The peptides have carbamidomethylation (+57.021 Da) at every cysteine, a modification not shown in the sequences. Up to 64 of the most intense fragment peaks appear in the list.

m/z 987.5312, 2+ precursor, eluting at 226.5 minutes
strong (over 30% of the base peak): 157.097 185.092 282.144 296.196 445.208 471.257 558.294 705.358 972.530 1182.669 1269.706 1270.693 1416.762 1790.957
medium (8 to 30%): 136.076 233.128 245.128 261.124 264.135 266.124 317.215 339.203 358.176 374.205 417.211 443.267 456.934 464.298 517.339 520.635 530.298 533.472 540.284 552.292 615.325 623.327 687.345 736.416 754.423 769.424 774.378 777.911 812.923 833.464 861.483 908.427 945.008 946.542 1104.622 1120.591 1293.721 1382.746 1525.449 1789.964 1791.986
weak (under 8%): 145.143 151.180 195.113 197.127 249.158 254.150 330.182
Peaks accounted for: 615.325 y6 | 972.530 y9 | 1182.669 y11 | 1269.706 y12 | 1789.964 y16 | 185.092 b2 | 282.144 b3 | 445.208 b4 | 558.294 b5 | 705.358 b6 | 1416.762 b13 | 812.923 b15++ | 264.135 b3-H2O | 540.284 b5-H2O | 687.345 b6-H2O | 774.378 b7-H2O | 1790.957 b17-H2O | 157.097 a2 | 254.150 a3 | 417.211 a4 | 530.298 a5 | 195.113 internal-PP | 233.128 internal-PY-CO | 245.128 internal-PF | 261.124 internal-PY | 266.124 internal-GHA | 358.176 internal-PPY | 374.205 internal-PYI | 471.257 internal-PPYI | 552.292 internal-PFLGH | 623.327 internal-PFLGHA | 136.076 immonium Y
Top candidate: SPPYIFSPIPFLGHAIAF (very strong)
PTMs: none
Formula: C100H140N20O22
Bond coverage: 10 of 17
From protein: Lanosterol 14-alpha demethylase (CYP51A1, Q16850)
Taxon: Homo sapiens
Neutral mass: 1973.048 Da
Residues whose order the peaks leave open: S1-P2, P8-I9, P10-L12, H14-A15, I16-F18

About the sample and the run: Species: Homo sapiens. The sample: strain: LoVo. Precursor fragmentation: HCD.